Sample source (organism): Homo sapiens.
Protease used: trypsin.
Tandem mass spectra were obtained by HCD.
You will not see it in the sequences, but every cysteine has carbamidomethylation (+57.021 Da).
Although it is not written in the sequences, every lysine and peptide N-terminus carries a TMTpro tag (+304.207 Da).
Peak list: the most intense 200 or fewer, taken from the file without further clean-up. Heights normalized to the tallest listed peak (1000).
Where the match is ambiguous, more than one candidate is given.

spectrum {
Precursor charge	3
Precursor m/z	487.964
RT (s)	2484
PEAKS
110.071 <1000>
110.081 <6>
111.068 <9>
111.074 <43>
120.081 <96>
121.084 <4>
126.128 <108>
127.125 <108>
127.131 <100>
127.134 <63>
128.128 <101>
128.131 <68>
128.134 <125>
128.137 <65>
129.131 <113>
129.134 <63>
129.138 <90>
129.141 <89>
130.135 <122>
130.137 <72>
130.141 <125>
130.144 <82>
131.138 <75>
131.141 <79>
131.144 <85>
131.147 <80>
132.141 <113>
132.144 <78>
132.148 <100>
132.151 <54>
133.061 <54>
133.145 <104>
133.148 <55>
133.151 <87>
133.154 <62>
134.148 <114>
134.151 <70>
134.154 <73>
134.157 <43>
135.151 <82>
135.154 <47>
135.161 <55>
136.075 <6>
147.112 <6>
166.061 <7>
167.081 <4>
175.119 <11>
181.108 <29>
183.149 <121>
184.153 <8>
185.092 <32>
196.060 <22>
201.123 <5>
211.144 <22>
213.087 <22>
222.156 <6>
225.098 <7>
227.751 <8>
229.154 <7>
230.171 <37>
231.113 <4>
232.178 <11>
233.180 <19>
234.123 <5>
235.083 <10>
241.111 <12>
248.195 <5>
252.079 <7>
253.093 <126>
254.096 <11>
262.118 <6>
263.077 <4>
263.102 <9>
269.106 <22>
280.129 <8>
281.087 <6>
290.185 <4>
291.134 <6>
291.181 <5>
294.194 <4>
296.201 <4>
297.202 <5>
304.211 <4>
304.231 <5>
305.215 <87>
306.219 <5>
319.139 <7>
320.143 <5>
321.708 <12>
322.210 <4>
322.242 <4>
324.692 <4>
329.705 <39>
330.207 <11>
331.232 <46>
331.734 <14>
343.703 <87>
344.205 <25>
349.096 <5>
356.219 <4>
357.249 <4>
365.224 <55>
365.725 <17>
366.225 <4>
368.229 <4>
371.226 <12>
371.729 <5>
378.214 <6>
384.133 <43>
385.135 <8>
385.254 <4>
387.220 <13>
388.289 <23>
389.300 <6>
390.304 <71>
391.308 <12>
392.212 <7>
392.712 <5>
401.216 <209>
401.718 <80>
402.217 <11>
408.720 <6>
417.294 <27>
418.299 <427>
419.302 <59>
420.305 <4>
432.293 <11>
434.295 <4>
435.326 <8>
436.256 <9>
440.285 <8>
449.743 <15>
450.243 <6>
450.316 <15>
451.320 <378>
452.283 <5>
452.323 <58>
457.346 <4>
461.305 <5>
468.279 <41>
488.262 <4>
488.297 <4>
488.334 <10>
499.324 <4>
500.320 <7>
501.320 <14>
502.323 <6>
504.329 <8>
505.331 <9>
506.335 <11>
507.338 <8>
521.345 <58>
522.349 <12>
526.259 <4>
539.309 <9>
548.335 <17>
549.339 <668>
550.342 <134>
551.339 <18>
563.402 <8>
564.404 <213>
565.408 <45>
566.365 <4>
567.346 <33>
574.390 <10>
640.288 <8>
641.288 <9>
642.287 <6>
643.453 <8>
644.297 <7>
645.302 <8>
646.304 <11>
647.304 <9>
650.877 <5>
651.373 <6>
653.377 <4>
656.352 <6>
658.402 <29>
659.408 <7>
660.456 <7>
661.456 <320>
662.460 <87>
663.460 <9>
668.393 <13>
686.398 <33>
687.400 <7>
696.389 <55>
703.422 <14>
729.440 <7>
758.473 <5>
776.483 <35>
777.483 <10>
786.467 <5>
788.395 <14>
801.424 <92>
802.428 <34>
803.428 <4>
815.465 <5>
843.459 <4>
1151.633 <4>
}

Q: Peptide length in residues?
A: The peptide is 7 residues long.

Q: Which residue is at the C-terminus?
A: The residue is lysine (K).

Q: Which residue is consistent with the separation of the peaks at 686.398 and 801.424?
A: Difference 115.026, in line with aspartate (D) (residue mass 115.027).

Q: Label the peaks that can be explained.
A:
| m/z | ion |
|---|---|
| 451.320 | y1 |
| 564.404 | y2 |
| 661.456 | y3 |
| 331.232 | y3^2 |
| 776.483 | y4 |
| 418.299 | b1 |
| 549.339 | b2 |
| 686.398 | b3 |
| 343.703 | b3^2 |
| 801.424 | b4 |
| 401.216 | b4^2 |
| 449.743 | b5^2 |
| 434.295 | y1-NH3 |
| 758.473 | y4-H2O |
| 668.393 | b3-H2O |
| 392.212 | b4-H2O^2 |
| 390.304 | a1 |
| 521.345 | a2 |
| 658.402 | a3 |
| 183.149 | PL-CO internal |
| 185.092 | DP-CO internal |
| 211.144 | PL internal |
| 213.087 | DP internal |
| 225.098 | HD-CO internal |
| 241.111 | MH-CO internal |
| 253.093 | HD internal |
| 269.106 | MH internal |
| 384.133 | MHD internal |
| 110.071 | immonium H |
| 305.215 | whole tag |
| 126.128 | tag reporter |
| 127.125 | tag reporter |
| 127.131 | tag reporter |
| 127.134 | tag reporter |
| 128.128 | tag reporter |
| 128.131 | tag reporter |
| 128.134 | tag reporter |
| 128.137 | tag reporter |
| 129.131 | tag reporter |
| 129.134 | tag reporter |
| 129.138 | tag reporter |
| 129.141 | tag reporter |
| 130.135 | tag reporter |
| 130.137 | tag reporter |
| 130.141 | tag reporter |
| 130.144 | tag reporter |
| 131.138 | tag reporter |
| 131.141 | tag reporter |
| 131.144 | tag reporter |
| 131.147 | tag reporter |
| 132.141 | tag reporter |
| 132.144 | tag reporter |
| 132.148 | tag reporter |
| 132.151 | tag reporter |
| 133.145 | tag reporter |
| 133.148 | tag reporter |
| 133.151 | tag reporter |
| 133.154 | tag reporter |
| 134.148 | tag reporter |
| 134.151 | tag reporter |
| 134.154 | tag reporter |
| 134.157 | tag reporter |
| 135.151 | tag reporter |
| 135.154 | tag reporter |
| 135.161 | tag reporter |
| 111.074 | immonium H+i |
| 184.153 | PL-CO internal+i |
| 254.096 | HD internal+i |
| 306.219 | whole tag+i |
| 331.734 | y3^2+i |
| 344.205 | b3^2+i |
| 385.135 | MHD internal+i |
| 391.308 | a1+i |
| 392.712 | b4-H2O^2+i |
| 401.718 | b4^2+i |
| 402.217 | b4^2+2i |
| 419.302 | b1+i |
| 420.305 | b1+2i |
| 450.243 | b5^2+i |
| 452.323 | y1+i |
| 522.349 | a2+i |
| 550.342 | b2+i |
| 565.408 | y2+i |
| 659.408 | a3+i |
| 662.460 | y3+i |
| 663.460 | y3+2i |
| 687.400 | b3+i |
| 777.483 | y4+i |
| 802.428 | b4+i |
| 803.428 | b4+2i |

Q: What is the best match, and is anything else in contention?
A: LMHDPLK
Posterior probability: 99%
Could also be: none found

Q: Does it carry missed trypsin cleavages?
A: Zero.

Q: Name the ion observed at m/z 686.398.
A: The peak at m/z 686.398 belongs to b3, i.e. the first 3 residues (LMH), charge 1+.

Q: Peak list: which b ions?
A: b1, b2, b3, b4 and b5.